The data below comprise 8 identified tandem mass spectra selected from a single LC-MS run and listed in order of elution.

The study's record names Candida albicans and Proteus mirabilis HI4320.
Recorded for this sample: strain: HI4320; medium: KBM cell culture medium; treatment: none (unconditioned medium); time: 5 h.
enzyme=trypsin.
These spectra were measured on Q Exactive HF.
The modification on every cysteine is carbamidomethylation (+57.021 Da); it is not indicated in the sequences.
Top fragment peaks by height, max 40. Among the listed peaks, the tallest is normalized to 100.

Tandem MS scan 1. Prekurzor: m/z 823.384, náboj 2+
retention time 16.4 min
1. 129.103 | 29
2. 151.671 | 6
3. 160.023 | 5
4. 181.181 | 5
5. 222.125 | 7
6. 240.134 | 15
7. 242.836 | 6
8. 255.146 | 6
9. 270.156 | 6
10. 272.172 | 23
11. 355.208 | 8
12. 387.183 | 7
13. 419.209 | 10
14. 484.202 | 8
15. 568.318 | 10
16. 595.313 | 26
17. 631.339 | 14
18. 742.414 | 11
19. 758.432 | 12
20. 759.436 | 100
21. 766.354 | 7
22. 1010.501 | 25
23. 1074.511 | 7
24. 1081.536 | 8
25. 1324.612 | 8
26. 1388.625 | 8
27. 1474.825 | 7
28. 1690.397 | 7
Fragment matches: 272.172 is y2 +PR, 419.209 is y3 +M(+15.99), 1074.511 is y9, 1388.625 is y12 +ENA, 387.183 is b3 +KEE, 255.146 is y2-NH3, 355.208 is y3-CH4SO, 568.318 is y5-CH4SO, 1010.501 is y9-CH4SO, 1081.536 is y10-CH4SO, 240.134 is b2-H2O, 484.202 is b4-NH3
Sequences that fit: {"KEENAGQQENVM(+15.99)PR": "90%"}
PTMs: oxidation on M12; Protein: Ribonuclease E (rne, B4ETC0)

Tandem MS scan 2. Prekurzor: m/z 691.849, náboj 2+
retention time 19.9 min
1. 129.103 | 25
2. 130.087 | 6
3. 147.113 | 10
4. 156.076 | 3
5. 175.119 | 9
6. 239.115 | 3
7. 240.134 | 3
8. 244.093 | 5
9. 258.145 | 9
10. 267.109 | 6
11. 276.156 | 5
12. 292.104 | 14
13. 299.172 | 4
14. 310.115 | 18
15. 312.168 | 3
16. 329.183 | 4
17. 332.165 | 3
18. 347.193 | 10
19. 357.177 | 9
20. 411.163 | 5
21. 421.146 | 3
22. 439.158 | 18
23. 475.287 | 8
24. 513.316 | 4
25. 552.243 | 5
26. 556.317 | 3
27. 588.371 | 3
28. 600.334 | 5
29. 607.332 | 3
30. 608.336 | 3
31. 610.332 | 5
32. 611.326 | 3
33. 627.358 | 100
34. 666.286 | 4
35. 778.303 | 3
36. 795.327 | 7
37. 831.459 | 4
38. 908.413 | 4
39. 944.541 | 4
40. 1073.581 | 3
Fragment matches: 147.113 is y1 +K, 276.156 is y2 +E, 347.193 is y3 +A, 475.287 is y4 +K, 588.371 is y5 +I, 831.459 is y7 +NE, 944.541 is y8 +L, 1073.581 is y9 +E, 310.115 is b3 +GDH, 439.158 is b4 +E, 552.243 is b5 +L, 666.286 is b6 +N, 795.327 is b7 +E, 908.413 is b8 +I, 129.103 is y1-H2O, 130.087 is y1-NH3, 258.145 is y2-H2O, 329.183 is y3-H2O, 292.104 is b3-H2O, 421.146 is b4-H2O, 778.303 is b7-NH3, 411.163 is a4, 239.115 is int HE-CO, 244.093 is int NE, 267.109 is int HE, 357.177 is int ELN
Sequences that fit: {"GDHELNEIKAEK": "99%"}
PTMs: none; Protein: Proline--tRNA ligase (proS, B4F249)

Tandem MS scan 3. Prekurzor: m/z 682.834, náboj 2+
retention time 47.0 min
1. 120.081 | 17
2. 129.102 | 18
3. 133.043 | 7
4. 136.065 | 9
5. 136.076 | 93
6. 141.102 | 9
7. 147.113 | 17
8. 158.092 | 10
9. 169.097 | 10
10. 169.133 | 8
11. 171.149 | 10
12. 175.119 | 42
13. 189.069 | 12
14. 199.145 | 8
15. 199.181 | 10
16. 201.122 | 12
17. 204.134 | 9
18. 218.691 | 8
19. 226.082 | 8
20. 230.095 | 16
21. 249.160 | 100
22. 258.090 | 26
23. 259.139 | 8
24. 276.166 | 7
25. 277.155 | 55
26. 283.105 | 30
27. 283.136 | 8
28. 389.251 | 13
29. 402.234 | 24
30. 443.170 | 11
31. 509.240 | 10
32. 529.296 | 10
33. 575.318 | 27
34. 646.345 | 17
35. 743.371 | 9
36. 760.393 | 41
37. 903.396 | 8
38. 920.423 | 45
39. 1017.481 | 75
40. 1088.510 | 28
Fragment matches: 175.119 is y1 +R, 276.166 is y2 +T, 389.251 is y3 +L, 575.318 is y5 +GE, 646.345 is y6 +A, 760.393 is y7 +N, 920.423 is y8 +C, 1017.481 is y9 +P, 509.240 is y9++, 1088.510 is y10 +A, 277.155 is b2 +IY, 158.092 is y1-NH3, 743.371 is y7-NH3, 903.396 is y8-NH3, 259.139 is b2-H2O, 249.160 is a2, 141.102 is int AP-CO, 169.097 is int AP, 230.095 is int PC-CO, 258.090 is int PC, 443.170 is int APCN, 133.043 is imm. C(cam), 136.076 is imm. Y
Sequences that fit: {"IYAPCNAGELTR": "99%"}
PTMs: only the fixed ones; Protein: Ribosomal RNA large subunit methyltransferase A (rrmA, B4EYJ4)

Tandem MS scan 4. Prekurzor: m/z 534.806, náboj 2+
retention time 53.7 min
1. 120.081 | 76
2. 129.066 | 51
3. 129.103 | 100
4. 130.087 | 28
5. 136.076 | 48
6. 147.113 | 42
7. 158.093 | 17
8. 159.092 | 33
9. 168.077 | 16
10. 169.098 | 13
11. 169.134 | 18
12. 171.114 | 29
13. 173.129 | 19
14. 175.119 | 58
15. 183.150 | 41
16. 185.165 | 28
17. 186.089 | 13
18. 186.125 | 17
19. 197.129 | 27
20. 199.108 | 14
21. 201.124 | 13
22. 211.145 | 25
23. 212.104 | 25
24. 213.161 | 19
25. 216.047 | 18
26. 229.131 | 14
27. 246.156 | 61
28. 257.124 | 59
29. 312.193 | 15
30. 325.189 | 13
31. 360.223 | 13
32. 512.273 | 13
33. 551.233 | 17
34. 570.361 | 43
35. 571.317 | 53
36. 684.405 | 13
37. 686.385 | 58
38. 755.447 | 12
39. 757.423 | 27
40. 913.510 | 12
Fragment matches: 175.119 is y1 +R, 686.385 is y6, 757.423 is y7 +A, 199.108 is b2 +TP, 312.193 is b3 +L, 158.093 is y1-NH3, 571.317 is y5-H2O, 171.114 is a2, 512.273 is int PVSID
Sequences that fit: {"TPLAPVSIDR": "90%"}
PTMs: none; Protein: ImpA N-terminal domain-containing protein (PMI0737, B4ET49)

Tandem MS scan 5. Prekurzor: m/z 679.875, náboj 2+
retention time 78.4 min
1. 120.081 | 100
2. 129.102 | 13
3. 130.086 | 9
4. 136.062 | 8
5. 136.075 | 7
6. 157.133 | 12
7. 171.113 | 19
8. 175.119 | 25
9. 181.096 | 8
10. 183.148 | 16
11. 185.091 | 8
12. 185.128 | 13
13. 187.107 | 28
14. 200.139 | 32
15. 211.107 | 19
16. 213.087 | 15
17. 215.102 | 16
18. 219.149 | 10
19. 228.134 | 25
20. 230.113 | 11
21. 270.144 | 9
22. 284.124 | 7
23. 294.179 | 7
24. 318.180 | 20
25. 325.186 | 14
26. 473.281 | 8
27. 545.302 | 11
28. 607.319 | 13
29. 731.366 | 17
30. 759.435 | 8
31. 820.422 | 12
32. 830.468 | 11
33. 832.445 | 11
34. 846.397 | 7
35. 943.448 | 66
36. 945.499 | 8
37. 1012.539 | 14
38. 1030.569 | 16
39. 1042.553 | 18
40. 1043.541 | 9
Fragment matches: 294.179 is y2 +FK, 607.319 is y5 +GQQ, 820.422 is y7 +NV, 1030.569 is y9 +PI, 228.134 is b2 +NL, 129.102 is y1-H2O, 130.086 is y1-NH3, 211.107 is b2-NH3, 200.139 is a2, 325.186 is int PIN, 120.081 is imm. F
Sequences that fit: {"NLTPINVGQQFK": "90%"}
PTMs: none; Protein: histidine kinase (rssA, B4EYZ4)
Another precursor seems to contribute: DVTPDATLAIADR (2+), giving 175.119 is y1, 215.102 is b2, 545.302 is y5, 759.435 is y7, 830.468 is y8, 945.499 is y9, 1042.553 is y10

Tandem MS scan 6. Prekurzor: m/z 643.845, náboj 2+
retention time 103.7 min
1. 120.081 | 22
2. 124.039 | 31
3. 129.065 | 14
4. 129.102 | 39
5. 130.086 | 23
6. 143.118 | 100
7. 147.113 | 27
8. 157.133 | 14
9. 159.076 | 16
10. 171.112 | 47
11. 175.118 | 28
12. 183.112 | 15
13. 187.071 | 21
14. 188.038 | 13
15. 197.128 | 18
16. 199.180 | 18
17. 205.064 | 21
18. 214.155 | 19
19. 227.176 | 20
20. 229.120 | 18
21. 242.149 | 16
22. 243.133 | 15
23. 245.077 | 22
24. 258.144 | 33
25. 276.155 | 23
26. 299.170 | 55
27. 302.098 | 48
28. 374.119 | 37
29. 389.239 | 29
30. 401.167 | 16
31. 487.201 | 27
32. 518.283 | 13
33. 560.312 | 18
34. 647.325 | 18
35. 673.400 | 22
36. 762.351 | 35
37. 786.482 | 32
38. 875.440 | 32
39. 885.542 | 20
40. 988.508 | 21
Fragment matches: 147.113 is y1 +K, 276.155 is y2 +E, 389.239 is y3 +L, 518.283 is y4 +E, 647.325 is y5 +E, 762.351 is y6 +D, 875.440 is y7 +L, 988.508 is y8 +L, 171.112 is b2 +GL, 299.170 is b3 +Q, 129.102 is y1-H2O, 130.086 is y1-NH3, 258.144 is y2-H2O, 143.118 is a2, 199.180 is int LL-CO, 214.155 is int LQ-CO, 227.176 is int LL, 229.120 is int LD, 242.149 is int LQ, 243.133 is int EL, 245.077 is int DE, 374.119 is int DEE, 487.201 is int LDEE
Sequences that fit: {"GLQLLDEELEK": "99%"}
PTMs: none; Protein: Alanine--tRNA ligase (alaS, B4EUV7)

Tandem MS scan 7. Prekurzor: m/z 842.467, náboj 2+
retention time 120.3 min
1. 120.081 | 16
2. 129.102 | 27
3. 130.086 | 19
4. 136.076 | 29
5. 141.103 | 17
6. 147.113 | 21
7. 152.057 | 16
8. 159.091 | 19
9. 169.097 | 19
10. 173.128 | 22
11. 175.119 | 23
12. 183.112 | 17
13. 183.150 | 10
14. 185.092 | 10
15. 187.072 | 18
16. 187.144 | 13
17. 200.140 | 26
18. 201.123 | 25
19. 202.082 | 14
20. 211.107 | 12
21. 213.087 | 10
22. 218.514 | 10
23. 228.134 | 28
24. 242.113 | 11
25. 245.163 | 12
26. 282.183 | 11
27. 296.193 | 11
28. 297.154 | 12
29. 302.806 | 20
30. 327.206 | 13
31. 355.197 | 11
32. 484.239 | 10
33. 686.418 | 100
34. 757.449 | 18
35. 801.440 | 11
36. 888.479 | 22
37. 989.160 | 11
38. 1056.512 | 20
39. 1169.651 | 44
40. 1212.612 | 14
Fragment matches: 175.119 is y1 +R, 686.418 is y6, 801.440 is y7 +D, 888.479 is y8 +S, 1169.651 is y11 +PAL, 201.123 is b2 +IS, 183.112 is b2-H2O, 296.193 is b3-H2O, 173.128 is a2, 282.183 is int PAL, 484.239 is int PALSD
Sequences that fit: {"ISINSPALSDPTLISR": "90%"}
PTMs: none; Protein: Imidazole glycerol phosphate synthase subunit HisF (hisF, B4ESZ8)

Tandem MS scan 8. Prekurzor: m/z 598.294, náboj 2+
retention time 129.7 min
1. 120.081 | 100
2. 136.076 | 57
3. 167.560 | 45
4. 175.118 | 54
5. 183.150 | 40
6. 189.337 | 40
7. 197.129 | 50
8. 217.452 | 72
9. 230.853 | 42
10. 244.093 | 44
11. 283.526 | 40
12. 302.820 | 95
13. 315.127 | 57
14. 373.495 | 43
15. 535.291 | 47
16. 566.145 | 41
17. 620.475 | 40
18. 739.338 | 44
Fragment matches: 175.118 is y1 +R, 244.093 is b2 +EN, 315.127 is b3 +A
Sequences that fit: {"ENATM(+15.99)VM(+15.99)LVR": "90%"}
PTMs: oxidation on M5 and oxidation on M7; Protein: Mannosyltransferase (KTR2, A0A1D8PH51)